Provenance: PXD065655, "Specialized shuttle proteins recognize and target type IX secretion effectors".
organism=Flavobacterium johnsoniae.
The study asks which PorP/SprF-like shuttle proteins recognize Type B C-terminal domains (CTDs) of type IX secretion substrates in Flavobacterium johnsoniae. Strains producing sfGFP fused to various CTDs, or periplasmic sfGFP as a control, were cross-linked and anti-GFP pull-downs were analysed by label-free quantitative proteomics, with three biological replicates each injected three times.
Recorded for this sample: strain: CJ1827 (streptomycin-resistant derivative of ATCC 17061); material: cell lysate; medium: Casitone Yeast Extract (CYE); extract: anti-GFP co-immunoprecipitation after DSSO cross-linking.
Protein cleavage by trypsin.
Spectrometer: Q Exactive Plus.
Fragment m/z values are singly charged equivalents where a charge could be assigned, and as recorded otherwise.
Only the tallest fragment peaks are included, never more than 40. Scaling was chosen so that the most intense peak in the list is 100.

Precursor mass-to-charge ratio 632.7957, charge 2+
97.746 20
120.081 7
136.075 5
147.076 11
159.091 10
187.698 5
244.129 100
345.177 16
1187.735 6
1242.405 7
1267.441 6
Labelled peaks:
136.075  immonium Y
147.076  y1
159.091  immonium W
244.129  y2
345.177  y3
Candidate: ENWIDYVTPQ, 0.80
Measured neutral mass: 1263.577 Da